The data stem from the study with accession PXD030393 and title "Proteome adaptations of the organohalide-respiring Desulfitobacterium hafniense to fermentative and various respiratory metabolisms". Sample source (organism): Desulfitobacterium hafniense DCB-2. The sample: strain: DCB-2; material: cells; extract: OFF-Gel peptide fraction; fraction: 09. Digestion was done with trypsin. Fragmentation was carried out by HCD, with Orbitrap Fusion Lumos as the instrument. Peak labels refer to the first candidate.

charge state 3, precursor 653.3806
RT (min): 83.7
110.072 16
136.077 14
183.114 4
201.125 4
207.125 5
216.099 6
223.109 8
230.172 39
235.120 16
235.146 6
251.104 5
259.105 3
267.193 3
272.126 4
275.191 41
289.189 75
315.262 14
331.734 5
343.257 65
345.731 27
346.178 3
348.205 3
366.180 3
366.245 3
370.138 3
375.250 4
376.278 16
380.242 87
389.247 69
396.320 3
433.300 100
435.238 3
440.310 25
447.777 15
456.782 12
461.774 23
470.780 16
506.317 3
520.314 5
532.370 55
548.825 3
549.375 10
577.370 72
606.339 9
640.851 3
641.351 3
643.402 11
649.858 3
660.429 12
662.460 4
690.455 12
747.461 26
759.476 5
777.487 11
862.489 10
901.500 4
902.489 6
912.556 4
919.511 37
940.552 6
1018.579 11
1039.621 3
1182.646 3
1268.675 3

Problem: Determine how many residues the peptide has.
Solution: It contains 14 residues.

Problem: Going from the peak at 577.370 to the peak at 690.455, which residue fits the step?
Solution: For a gap of 113.085, the match is leucine or isoleucine (L/I), with residue mass 113.084.

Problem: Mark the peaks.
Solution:
- y1 +K(tmt), 376.278
- y2 +G, 433.300
- y3 +V, 532.370
- y4 +Q, 660.429
- y5 +S, 747.461
- y6 +D, 862.489
- y7 +G, 919.511
- y8 +V, 1018.579
- y10 +SY, 1268.675
- b1 +(tmt)-I, 343.257
- b2 +P, 440.310
- b3 +H, 577.370
- b3++, 289.189
- b4 +L, 690.455
- b4++, 345.731
- b5 +S, 777.487
- b5++, 389.247
- b6 +Y, 940.552
- b6++, 470.780
- b7 +V, 1039.621
- b7++, 520.314
- b8++ +G, 548.825
- b9++ +D, 606.339
- b10++ +S, 649.858
- y4-NH3, 643.402
- y7-H2O, 901.500
- y7-NH3, 902.489
- b5-H2O, 759.476
- b5-H2O++, 380.242
- b6-H2O++, 461.774
- b10-H2O++, 640.851
- a1, 315.262
- a3, 549.375
- a4, 662.460
- a6, 912.556
- int(LS-H2O), 183.114
- int(LS), 201.125
- int(PH-CO), 207.125
- int(SQ), 216.099
- int(SY-CO), 223.109
- int(PH), 235.120
- int(SY), 251.104
- int(VGD), 272.126
- int(PHL), 348.205
- int(PHLS), 435.238
- immonium H, 110.072
- immonium Y, 136.077
- intact tag, 230.172
- b10-H2O++ 13C, 641.351

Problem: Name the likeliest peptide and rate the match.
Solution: (tmt)-IPHLSYVGDSQVGK(tmt) - 99%

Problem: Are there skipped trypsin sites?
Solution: Missed sites: 0.